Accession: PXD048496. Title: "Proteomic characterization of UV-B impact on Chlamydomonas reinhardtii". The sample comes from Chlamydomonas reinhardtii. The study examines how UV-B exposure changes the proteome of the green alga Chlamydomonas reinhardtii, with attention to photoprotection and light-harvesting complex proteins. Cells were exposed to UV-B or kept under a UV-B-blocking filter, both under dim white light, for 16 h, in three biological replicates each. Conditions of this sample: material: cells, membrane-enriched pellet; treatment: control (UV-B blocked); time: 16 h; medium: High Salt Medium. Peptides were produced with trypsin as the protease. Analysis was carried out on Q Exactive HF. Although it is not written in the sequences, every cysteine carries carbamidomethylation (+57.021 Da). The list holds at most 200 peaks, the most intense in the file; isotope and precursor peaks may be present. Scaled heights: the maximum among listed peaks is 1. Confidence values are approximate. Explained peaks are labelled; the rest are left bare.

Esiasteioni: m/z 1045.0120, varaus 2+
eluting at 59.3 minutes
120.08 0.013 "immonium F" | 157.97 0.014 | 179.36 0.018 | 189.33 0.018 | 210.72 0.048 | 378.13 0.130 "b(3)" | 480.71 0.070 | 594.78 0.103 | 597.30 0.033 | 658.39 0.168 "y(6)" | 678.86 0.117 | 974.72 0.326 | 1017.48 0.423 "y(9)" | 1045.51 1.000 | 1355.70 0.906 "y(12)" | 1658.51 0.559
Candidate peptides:
  FDDLQDPLKDEDVAEALR 0.60
Measured neutral mass: 2088.009 Da